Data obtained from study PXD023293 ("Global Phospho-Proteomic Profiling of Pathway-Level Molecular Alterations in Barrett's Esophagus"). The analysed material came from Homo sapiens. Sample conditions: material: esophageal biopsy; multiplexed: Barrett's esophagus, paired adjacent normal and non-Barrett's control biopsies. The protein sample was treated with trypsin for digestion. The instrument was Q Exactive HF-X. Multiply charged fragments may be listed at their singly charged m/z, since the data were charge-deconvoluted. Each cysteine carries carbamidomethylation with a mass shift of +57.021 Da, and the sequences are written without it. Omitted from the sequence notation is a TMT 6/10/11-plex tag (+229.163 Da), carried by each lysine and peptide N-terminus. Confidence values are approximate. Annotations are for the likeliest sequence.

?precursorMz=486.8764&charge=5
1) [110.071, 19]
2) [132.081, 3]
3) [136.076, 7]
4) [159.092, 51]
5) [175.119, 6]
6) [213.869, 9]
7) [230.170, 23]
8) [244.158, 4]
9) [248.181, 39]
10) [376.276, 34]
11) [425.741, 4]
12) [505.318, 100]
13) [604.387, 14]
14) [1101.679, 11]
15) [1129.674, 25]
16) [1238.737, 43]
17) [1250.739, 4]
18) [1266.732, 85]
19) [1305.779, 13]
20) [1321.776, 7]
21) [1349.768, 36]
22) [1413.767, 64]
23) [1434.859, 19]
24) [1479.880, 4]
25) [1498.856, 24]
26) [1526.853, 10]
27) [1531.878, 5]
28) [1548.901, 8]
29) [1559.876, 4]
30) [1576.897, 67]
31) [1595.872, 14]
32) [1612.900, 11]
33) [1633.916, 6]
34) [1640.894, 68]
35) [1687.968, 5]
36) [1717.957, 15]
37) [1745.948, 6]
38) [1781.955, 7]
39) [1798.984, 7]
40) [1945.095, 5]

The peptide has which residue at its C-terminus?
Lysine, i.e. K.

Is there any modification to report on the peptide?
Yes. Present: oxidation on M7.

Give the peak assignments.
m/z 376.28: y1
m/z 505.32: y2
m/z 604.39: y3
m/z 1129.67: b5
m/z 1266.73: b6
m/z 1413.77: b7
m/z 1526.85: b8
m/z 1640.89: b9
m/z 244.16: y2-H2O++
m/z 1349.77: b7-CH4SO
m/z 1576.90: b9-CH4SO
m/z 1101.68: a5
m/z 1238.74: a6
m/z 1498.86: a8
m/z 1612.90: a9
m/z 110.07: Imm-H
m/z 159.09: Imm-W
m/z 230.17: cleaved tag

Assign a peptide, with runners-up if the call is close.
{"RKEQEHM(+15.99)INWVEK": "firm"}

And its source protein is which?
ATP synthase peripheral stalk subunit b, mitochondrial (ATP5PB, P24539), residues 209 to 221.

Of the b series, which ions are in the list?
b5, b6, b7, b8 and b9.

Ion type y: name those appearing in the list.
y1, y2 and y3.

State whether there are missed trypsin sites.
2, located after R1 and K2.